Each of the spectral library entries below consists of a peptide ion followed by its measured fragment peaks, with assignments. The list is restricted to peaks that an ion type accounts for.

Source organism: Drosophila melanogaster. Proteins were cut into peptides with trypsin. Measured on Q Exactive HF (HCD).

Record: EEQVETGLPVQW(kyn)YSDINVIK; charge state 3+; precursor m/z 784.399
  1465.767 | 34 (y12+)
  1269.650 | 60 (y10+)
  1252.625 | 35 (y10-NH3+)
  1251.642 | 20 (y10-H2O+)
  1141.596 | 80 (y9+)
  1124.580 | 11 (y9-NH3+)
  951.516 | 89 (y8+)
  886.420 | 39 (b8+)
  868.407 | 27 (b8-H2O+)
  788.455 | 100 (y7+)
  773.340 | 18 (b7+)
  755.320 | 25 (b7-H2O+)
  733.394 | 25 (y12++)
  701.426 | 15 (y6+)
  586.392 | 26 (y5+)
  515.263 | 26 (int. PVQW(kyn))
  473.309 | 23 (y4+)
  468.211 | 18 (b4-H2O+)
  401.204 | 10 (int. ETGL)
  387.152 | 21 (b3+)
  369.140 | 50 (b3-H2O+)
  359.266 | 14 (y3+)
  325.187 | 49 (int. PVQ)
  319.142 | 15 (int. QW(kyn))
  260.198 | 16 (y2+)
  241.083 | 16 (b2-H2O+)
  231.098 | 17 (a2+)
  228.135 | 17 (int. QV)
  197.129 | 31 (int. PV)
  169.134 | 37 (int. PV-CO)
Est. probability: 90%

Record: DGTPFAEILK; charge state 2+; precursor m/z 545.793
  817.482 | 84 (y7+)
  720.427 | 39 (y6+)
  671.377 | 11 (int. PFAEIL)
  573.362 | 26 (y5+)
  558.290 | 23 (int. PFAEI)
  461.241 | 6 (int. FAEI)
  445.209 | 25 (int. PFAE)
  409.244 | 47 (y7++)
  373.284 | 7 (y3+)
  316.169 | 5 (int. PFA)
  314.171 | 8 (int. AEI)
  274.105 | 21 (b3+)
  260.199 | 12 (y2+)
  256.094 | 7 (b3-H2O+)
  246.108 | 8 (a3+)
  245.129 | 10 (int. PF)
  243.135 | 5 (int. EI)
  227.176 | 6 (int. IL)
  217.134 | 11 (int. PF-CO)
  199.182 | 10 (int. IL-CO)
  173.056 | 14 (b2+)
  159.078 | 6 (int. GT)
  147.112 | 36 (y1+)
  130.087 | 17 (y1-NH3+)
  129.103 | 21 (y1-H2O+)
  120.082 | 20 (immonium F)
  86.097 | 100 (immonium L/I)
  84.082 | 19 (immonium K-NH3)
  84.045 | 19 (immonium E-H2O)
Est. probability: 99%

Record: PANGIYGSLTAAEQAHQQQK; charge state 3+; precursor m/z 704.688
  1496.747 | 30 (y14+)
  1239.595 | 48 (y11+)
  1138.558 | 67 (y10+)
  1067.534 | 100 (y9+)
  996.490 | 61 (y8+)
  867.440 | 27 (y7+)
  850.404 | 27 (y7-NH3+)
  830.409 | 70 (y15++)
  748.876 | 40 (y14++)
  668.347 | 60 (y5+)
  531.293 | 30 (y4+)
  340.163 | 67 (b4+)
  308.127 | 22 (int. YGS)
  285.158 | 42 (int. NGI)
  283.141 | 47 (b3+)
  169.098 | 30 (b2+)
  147.113 | 22 (y1+)
Est. probability: 99%